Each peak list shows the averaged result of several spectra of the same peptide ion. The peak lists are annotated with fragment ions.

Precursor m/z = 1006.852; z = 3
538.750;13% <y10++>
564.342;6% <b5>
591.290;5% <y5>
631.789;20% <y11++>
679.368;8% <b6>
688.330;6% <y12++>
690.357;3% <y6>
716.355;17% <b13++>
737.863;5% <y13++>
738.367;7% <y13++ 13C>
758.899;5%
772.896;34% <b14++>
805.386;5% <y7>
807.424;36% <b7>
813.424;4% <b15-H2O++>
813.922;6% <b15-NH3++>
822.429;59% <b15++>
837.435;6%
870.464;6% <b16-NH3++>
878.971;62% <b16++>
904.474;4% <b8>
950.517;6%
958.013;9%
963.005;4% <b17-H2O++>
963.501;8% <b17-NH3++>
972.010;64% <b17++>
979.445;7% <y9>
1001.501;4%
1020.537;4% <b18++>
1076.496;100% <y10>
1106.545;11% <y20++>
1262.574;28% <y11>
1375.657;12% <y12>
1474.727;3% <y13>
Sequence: LHSLIDQPPSSQQLVLWPSSDVLEDSK (0.99)
Modified residues: none
Formula: C134H212N34O45
Explained intensity: 95%
Order not shown by the fragments: L1-I5, P9-Q13, L23-K27

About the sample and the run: This one is from Zea mays. Fragmentation technique: CID.